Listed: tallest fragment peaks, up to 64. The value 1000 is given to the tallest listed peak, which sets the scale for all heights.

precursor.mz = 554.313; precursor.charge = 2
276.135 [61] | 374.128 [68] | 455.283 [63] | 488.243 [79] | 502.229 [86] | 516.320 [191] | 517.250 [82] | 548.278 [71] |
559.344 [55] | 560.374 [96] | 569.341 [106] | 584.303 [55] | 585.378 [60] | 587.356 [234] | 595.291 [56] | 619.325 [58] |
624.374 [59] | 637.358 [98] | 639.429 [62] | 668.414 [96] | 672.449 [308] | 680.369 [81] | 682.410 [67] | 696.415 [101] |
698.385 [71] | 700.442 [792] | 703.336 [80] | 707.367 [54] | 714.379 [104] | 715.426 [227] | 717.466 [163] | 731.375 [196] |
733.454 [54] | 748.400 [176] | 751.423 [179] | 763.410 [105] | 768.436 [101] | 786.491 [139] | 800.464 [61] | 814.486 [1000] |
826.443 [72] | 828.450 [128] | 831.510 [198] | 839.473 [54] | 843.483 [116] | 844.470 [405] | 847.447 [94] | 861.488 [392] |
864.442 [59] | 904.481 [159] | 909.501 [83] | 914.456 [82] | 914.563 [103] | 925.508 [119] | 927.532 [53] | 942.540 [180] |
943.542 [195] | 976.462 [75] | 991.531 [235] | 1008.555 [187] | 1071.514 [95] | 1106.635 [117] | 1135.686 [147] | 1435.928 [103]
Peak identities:
748.400: y6
861.488: y7 +L
1008.555: y8 +F
516.320: b4
587.356: b5 +A
700.442: b6 +I
814.486: b7 +N
942.540: b8 +Q
276.135: y2-H2O
731.375: y6-NH3
844.470: y7-NH3
991.531: y8-NH3
569.341: b5-H2O
925.508: b8-NH3
672.449: a6
786.491: a7
943.542: b8 isotope
Best match: VFLRAINQF - confident, 99%
Modifications: none | Intensity explained: 53% | Bonds covered: 8 of 8 | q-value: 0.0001 | Protein: Dedicator of cytokinesis protein 5 (DOCK5, Q9H7D0)

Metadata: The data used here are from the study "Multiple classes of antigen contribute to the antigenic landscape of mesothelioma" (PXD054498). The origin of the sample is Homo sapiens. The study maps the HLA class I immunopeptidome of mesothelioma to find candidate vaccine antigens such as cancer-testis antigens, endogenous retrovirus peptides and modified peptides. This deposit holds four pleural effusion cell samples, one per patient with epithelioid mesothelioma, each analysed once; there is no control group. The analysis was done without digesting the sample with a protease. Data were collected on Bruker Daltonics timsTOF series.